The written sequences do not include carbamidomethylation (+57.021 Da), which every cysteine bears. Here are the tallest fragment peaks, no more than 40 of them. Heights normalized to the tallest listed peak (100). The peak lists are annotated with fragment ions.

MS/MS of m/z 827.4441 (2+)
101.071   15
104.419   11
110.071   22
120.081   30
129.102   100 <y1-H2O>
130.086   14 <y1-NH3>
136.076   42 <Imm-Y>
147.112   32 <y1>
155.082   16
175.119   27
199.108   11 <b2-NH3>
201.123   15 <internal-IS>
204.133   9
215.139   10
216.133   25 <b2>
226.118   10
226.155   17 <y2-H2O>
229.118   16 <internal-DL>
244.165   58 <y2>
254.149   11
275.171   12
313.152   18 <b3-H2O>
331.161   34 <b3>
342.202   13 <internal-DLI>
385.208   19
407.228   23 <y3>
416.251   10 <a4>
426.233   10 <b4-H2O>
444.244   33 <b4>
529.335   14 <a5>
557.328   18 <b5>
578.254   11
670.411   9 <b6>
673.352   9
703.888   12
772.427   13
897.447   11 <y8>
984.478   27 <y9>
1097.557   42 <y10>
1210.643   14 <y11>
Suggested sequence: SKDLIISGGYNVYPK
Confidence in the match: high, 99%
Alternative assignments: none
Mods: none | Molecular formula: C76H120N18O23 | Bonds covered: 9 of 14 | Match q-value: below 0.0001 | Observed mass: 1652.874 Da

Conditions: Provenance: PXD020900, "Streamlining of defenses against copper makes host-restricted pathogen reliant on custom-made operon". Species sampled: Bordetella bronchiseptica. Sample details: material: cells; medium: Stainer-Scholte medium. Digestion protease: trypsin. The data come from Q Exactive.